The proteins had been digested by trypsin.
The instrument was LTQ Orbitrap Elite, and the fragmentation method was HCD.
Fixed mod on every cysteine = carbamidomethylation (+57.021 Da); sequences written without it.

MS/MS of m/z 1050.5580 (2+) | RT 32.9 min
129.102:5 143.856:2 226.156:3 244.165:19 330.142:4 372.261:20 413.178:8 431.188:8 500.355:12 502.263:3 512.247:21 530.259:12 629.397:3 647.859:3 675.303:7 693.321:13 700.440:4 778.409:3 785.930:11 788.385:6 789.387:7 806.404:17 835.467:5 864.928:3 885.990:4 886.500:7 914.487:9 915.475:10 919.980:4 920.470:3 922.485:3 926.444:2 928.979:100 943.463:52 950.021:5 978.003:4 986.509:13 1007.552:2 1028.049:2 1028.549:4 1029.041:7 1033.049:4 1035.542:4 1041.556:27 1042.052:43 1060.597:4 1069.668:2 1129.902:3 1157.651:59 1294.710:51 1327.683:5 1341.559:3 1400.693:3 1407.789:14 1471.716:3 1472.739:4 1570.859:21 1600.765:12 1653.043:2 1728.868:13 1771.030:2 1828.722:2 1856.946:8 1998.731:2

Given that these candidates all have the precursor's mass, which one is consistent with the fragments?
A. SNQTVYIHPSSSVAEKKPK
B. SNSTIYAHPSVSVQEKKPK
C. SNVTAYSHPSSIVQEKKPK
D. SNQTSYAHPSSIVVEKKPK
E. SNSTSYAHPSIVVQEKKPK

Choose A, SNQTVYIHPSSSVAEKKPK.

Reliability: almost certain
Peak annotations: {"y1-H2O": 129.102, "y2-H2O": 226.156, "y2": 244.165, "b3": 330.142, "y3": 372.261, "b4-H2O": 413.178, "b4": 431.188, "y4": 500.355, "a5": 502.263, "b5-H2O": 512.247, "b5": 530.259, "y5": 629.397, "y12++": 647.859, "b6-H2O": 675.303, "b6": 693.321, "y6": 700.440, "a7": 778.409, "y14++": 785.930, "b7": 806.404, "y15++": 835.467, "b16++": 864.928, "y16++": 885.990, "b17-H2O++": 919.980, "b17-NH3++": 920.470, "b8-NH3": 926.444, "b17++": 928.979, "b8": 943.463, "y17++": 950.021, "parent-H2O++": 1041.556, "parent-NH3++": 1042.052, "y10": 1060.597, "y11": 1157.651, "y12": 1294.710, "y13": 1407.789, "b14": 1471.716, "y14": 1570.859, "b15": 1600.765, "b16": 1728.868, "b17": 1856.946}